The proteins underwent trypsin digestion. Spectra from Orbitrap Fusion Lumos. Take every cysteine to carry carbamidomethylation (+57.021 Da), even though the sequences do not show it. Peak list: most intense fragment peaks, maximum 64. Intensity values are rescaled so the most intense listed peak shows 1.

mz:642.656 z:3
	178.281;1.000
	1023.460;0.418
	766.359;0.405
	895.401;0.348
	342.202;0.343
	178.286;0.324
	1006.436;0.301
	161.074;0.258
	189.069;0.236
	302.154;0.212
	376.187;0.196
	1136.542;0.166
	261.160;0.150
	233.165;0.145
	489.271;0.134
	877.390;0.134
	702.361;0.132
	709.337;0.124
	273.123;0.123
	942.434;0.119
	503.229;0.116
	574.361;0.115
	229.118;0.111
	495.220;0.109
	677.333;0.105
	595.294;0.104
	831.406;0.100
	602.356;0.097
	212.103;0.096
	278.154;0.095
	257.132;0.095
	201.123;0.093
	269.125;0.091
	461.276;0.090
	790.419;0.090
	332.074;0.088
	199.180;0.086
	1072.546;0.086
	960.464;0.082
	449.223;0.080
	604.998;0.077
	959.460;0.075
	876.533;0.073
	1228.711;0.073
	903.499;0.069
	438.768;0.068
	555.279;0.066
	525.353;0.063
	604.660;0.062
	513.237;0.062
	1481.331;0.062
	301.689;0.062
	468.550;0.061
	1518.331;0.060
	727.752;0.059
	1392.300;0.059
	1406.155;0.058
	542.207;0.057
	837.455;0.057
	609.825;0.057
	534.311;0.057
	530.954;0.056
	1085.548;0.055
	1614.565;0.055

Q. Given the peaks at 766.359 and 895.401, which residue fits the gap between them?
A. gap=129.042; residue=glutamate (E); residue mass=129.043

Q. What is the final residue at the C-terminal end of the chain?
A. K, lysine.

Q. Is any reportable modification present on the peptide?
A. Yes. Mods: oxidation on M13.

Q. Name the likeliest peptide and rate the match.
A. GMLFLDLIQEGNM(ox)GLMK, 90%; GMLFLDLIQEGNMGLM(ox)K, 5%
Positional isomers that this scan does not fully resolve.

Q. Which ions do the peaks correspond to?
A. 278.154 (y2), 595.294 (y5), 709.337 (y6), 766.359 (y7), 895.401 (y8), 1023.460 (y9), 1136.542 (y10), 189.069 (b2), 302.154 (b3), 449.223 (b4), 677.333 (b6), 790.419 (b7), 903.499 (b8), 702.361 (y7-CH4SO), 831.406 (y8-CH4SO), 877.390 (y8-H2O), 959.460 (y9-CH4SO), 1006.436 (y9-NH3), 503.229 (y9-H2O^2+), 1072.546 (y10-CH4SO), 161.074 (a2), 342.202 (int. LDL), 376.187 (int. FLD), 489.271 (int. LFLD), 960.464 (y9-CH4SO 13C)

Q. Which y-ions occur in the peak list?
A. y2, y5, y6, y7, y8, y9 and y10.

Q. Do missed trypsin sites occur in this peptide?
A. No site was missed.

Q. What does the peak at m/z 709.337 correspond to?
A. That's y6 at m/z 709.337, in other words the last 6 residues (NMGLMK), charge 1+.